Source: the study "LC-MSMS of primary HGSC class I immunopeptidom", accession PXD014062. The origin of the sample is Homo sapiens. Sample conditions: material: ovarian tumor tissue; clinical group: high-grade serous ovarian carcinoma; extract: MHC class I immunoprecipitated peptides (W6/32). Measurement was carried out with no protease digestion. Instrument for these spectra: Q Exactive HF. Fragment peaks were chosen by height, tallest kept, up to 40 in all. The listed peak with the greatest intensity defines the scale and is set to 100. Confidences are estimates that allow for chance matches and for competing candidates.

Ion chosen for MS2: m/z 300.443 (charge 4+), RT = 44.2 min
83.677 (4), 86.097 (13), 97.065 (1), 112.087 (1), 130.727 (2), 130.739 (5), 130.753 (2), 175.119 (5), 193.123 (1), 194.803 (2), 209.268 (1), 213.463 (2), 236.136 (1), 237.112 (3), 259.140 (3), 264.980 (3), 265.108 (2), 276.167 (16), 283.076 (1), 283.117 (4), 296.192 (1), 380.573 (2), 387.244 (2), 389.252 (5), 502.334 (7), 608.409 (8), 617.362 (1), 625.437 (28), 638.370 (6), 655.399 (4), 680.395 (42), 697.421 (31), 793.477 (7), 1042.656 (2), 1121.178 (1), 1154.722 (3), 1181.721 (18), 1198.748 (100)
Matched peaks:
- immonium L/I, 86.097
- immonium R-17, 112.087
- y_1, 175.119
- b_4^3, 194.803
- y_2-17, 259.140
- y_2, 276.167
- y_7^3, 296.192
- y_3, 389.252
- y_4, 502.334
- y_5, 617.362
- b_5-17, 680.395
- b_5, 697.421
- b_6-17, 793.477
- y_8, 1042.656
- precursor, 1198.748
Sequences that fit: {"RRLRDLLTR": "very high"}
PTMs: none
Chemical formula: C50H95N21O13
Theoretical neutral mass: 1197.7418 Da
Bond coverage: 7 of 8
Protein: Delta(3,5)-Delta(2,4)-dienoyl-CoA isomerase, mitochondrial (ECH1, Q13011)
Protein positions: 9-17
Measured neutral mass: 1197.743 Da
Stretches of unproven order: L3-R4